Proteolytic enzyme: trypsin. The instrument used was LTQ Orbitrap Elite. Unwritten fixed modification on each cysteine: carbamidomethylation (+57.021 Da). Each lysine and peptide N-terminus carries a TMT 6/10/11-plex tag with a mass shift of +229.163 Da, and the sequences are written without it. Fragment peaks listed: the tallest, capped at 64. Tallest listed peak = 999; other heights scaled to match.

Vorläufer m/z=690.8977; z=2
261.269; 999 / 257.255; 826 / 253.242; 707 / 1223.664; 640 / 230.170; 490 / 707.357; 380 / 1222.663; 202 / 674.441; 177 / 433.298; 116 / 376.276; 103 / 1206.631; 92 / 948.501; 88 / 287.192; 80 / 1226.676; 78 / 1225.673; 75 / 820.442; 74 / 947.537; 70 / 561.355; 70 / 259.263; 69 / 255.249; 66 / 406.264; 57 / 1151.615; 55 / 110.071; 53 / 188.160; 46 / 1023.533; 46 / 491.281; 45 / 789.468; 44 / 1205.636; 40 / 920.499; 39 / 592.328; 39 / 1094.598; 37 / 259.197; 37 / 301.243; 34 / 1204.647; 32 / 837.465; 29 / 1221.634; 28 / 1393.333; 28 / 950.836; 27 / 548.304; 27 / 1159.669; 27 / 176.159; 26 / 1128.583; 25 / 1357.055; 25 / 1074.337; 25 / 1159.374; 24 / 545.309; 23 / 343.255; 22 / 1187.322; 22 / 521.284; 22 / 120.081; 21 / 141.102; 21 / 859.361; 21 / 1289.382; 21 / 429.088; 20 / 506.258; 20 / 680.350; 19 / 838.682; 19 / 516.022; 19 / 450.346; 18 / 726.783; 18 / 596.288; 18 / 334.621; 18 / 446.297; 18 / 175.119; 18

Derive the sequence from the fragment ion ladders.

The neutral mass is 1379.781 Da for the 2+ precursor at m/z 690.8977.

y fragments, read from the C-terminus, starting with one water and one proton (19.018):
y1 376.276: +357.258 = K(+229.16)
y2 433.298: +57.022 = G
y3 561.355: +128.057 = Q
y4 674.441: +113.086 = L/I
y5 789.468: +115.027 = D
y7 947.537: +158.069 = a gap, perhaps A + S, or G + T
y8 1094.598: +147.061 = F
What remains between the final y ion and the whole peptide (MH+)? 286.19 = G with the terminal +229.16

b-ion series, N-terminus onward, starting at 1.007 (a proton):
b1 287.192: +286.185 = G with the terminal +229.16
b3 491.281: +204.089 = a gap, perhaps F + G
b4 592.328: +101.047 = T
b5 707.357: +115.029 = D
b6 820.442: +113.085 = L/I
b7 948.501: +128.059 = Q
Subtracting water and the last b ion from MH+: 414.28 = a gap, perhaps G + K(+229.16)

From b 491.281, y 947.537 and the neutral mass: 57.02 = G

Matched to GFGTDLQGK, 1379.781 Da calc. Caveat: nothing in these steps tells L from I.

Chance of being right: 99%
Peak identities:
Imm-F	120.081
cleaved tag	230.170
a1+	259.197
b1+	287.192
y1+	376.276
a2+	406.264
y2+	433.298
b3+	491.281
y3+	561.355
b4+	592.328
y4+	674.441
b5+	707.357
y5+	789.468
b6+	820.442
a7+	920.499
y7+	947.537
b7+	948.501
y8+	1094.598